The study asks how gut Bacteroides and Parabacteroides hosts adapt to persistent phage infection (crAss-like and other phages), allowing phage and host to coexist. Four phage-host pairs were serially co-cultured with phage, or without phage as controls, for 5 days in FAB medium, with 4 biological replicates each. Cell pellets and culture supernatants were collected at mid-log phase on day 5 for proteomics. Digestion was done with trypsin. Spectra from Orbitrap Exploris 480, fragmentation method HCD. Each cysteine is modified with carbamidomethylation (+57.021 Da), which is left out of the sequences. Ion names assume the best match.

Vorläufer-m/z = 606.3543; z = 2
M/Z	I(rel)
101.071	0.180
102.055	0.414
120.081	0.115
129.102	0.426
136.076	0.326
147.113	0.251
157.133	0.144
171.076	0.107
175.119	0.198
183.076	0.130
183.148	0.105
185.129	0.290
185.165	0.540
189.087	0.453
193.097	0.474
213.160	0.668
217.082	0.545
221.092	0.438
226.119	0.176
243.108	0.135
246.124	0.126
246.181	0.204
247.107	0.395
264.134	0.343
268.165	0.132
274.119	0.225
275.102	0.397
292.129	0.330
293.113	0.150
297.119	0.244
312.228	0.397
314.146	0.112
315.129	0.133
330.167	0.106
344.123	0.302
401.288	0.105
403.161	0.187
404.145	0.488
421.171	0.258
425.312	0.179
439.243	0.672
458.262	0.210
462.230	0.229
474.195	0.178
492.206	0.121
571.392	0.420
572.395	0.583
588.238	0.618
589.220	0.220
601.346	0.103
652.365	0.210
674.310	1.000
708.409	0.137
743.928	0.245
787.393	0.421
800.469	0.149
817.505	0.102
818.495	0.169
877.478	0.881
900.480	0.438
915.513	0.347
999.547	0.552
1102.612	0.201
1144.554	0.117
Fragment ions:
175.119  y1 +R
462.230  y4 +TGE
674.310  y6 +PD
787.393  y7 +L
900.480  y8 +L
999.547  y9 +V
213.160  b2 +IV
312.228  b3 +V
425.312  b4 +L
185.165  a2
102.055  imm(E)
Sequences that fit:
#1 IVVLLPDTGER, 0.99
Mods: none; Precursor mass error: +1.6 ppm; Cleavages seen: 6 of 10; Observed mass: 1210.694 Da; Stretches of unproven order: I1-V2, P6-D7, T8-E10